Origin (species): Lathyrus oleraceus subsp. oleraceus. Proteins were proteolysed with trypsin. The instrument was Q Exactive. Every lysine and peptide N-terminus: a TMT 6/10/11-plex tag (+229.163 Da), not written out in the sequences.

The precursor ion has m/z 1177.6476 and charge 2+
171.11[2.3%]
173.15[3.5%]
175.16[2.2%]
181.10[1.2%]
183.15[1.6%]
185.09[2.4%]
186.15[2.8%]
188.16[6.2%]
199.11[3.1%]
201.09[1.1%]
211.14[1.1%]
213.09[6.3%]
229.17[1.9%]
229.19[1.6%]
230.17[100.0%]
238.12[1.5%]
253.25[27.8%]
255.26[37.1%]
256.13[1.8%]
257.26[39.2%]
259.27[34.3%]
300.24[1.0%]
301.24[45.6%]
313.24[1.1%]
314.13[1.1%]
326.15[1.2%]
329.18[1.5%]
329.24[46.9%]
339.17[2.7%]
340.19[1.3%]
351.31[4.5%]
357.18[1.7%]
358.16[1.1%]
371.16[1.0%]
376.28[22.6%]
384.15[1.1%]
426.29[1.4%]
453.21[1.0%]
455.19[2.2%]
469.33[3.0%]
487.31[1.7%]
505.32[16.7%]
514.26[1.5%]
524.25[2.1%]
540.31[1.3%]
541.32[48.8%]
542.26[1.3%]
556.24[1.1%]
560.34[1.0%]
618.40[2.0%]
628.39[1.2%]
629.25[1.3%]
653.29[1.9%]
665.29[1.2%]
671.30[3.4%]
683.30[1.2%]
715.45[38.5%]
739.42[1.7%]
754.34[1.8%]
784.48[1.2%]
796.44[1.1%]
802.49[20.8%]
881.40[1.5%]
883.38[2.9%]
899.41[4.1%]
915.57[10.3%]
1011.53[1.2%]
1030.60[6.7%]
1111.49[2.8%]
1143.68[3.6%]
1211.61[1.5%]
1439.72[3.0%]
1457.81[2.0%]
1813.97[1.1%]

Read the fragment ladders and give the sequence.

Since the precursor at m/z 1177.6476 has charge 2+, its neutral mass is 2353.281 Da.

y series from the C-terminal end, starting value H2O + H+ (19.018):
y1 376.28: +357.26 = K(+229.16)
y2 505.32: +129.04 = E
y3 618.40: +113.08 = L/I
y4 715.45: +97.05 = P
y5 802.49: +87.04 = S
y6 915.57: +113.08 = L/I
y7 1030.60: +115.03 = D
y8 1143.68: +113.08 = L/I
y? 1457.81: +314.13 = maybe Q + W; order not shown
y? 1813.97: +356.16 = an unassigned stretch
Beyond the last y ion, up to the whole peptide (MH+): 540.32 = an unassigned stretch

With a proton (1.007) as the starting point, the b ladder from the N-terminus reads:
b1 329.24: +328.23 = V with the terminal +229.16
b2 426.29: +97.05 = P
b3 541.32: +115.03 = D
b5 739.42: +198.10 = maybe P + T; order not shown
b6 796.44: +57.02 = G
b? 1011.53: +215.09 = maybe N + T, or Q + S; order not shown
b? 1211.61: +200.08 = maybe A + E, or C + P; order not shown
b? 1439.72: +228.11 = maybe D + L/I, or E + V, or M + P; order not shown

From b 796.44, y 1457.81 and the neutral mass: 101.05 = T
From b 1011.53, y 1457.81 and the neutral mass: 114.04 = possibly N, or G + G

Combined: VPD[198.10 Da]GT[114.04 Da][200.08 Da]LDLSPLEK. These steps give only the mass of each gap. Mass does not tell L from I, so L stands for either.

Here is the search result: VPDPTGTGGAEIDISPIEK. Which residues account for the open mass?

The gap of 198.10 is PT, calculated 198.100.
The gap of 114.04 is GG, calculated 114.043.
The gap of 200.08 is AE, calculated 200.080.
The peptide's calculated mass is 2353.278 Da.

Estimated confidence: 99%
Peak annotations:
171.11  internal-PT-CO
181.10  internal-PT-H2O
183.15  internal-PI-CO
185.09  internal-SP
199.11  internal-PT
201.09  internal-AE
211.14  internal-PI
213.09  internal-PD
230.17  whole tag
238.12  internal-PTG-H2O
256.13  internal-PTG
301.24  a1
314.13  internal-DPT
329.24  b1
340.19  internal-PIE
357.18  internal-PTGT
358.16  internal-EID
371.16  internal-DPTG
376.28  y1
426.29  b2
487.31  y2-H2O
505.32  y2
541.32  b3
618.40  y3
715.45  y4
739.42  b5
784.48  y5-H2O
796.44  b6
802.49  y5
915.57  y6
1011.53  b9
1030.60  y7
1143.68  y8
1211.61  b11
1439.72  b13
1457.81  y12
1813.97  y16